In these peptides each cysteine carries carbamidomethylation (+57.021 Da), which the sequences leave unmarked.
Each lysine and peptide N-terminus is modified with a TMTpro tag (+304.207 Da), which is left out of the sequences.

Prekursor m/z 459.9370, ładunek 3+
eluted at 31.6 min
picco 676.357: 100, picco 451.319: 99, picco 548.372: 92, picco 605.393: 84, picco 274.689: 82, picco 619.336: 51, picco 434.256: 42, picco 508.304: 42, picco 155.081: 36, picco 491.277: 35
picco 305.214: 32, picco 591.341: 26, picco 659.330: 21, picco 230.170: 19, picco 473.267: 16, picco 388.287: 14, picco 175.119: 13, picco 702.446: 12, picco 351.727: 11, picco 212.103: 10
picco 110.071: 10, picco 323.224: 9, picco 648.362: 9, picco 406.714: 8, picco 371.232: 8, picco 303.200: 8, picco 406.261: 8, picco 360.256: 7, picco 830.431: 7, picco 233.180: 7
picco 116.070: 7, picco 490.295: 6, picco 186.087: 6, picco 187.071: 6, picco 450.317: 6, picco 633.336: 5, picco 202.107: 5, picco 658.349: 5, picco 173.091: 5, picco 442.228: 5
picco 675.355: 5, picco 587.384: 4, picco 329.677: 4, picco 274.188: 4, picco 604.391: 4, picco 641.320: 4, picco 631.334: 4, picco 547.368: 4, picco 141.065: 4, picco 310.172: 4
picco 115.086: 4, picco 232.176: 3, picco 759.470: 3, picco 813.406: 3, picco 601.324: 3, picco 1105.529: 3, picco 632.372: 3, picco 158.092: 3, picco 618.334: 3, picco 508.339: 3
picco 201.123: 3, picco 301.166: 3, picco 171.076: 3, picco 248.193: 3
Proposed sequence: EGQGPGPK
Confidence in the match: 0.99
PTMs: only the fixed ones
Chemical formula: C48[13C]14H102N12[15N]4O18
Calculated monoisotopic mass: 1376.7909 Da
Precursor mass error: -1.3 ppm
Intensity explained: 76%
Bonds covered: 7 of 7
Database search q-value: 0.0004
Neutral mass: 1376.789 Da
Peaks accounted for: 155.08 GP internal, 158.09 GQ-CO internal, 186.09 GQ internal, 212.10 GPG internal, 274.69 y2(2+), 303.20 y3(2+), 305.21 cleaved tag, 351.73 y4(2+), 406.26 a1, 434.26 b1, 451.32 y1, 473.27 b2-H2O, 491.28 b2, 548.37 y2, 587.38 y3-H2O, 591.34 a3, 601.32 b3-H2O, 605.39 y3, 619.34 b3, 648.36 a4, 658.35 b4-H2O, 659.33 b4-NH3, 676.36 b4, 702.45 y4, 759.47 y5, 813.41 b6-NH3, 830.43 b6

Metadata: organism=Homo sapiens. The peptides come from proteins digested with trypsin. The fragmentation method was HCD, and the measurements were made on Orbitrap Exploris 480.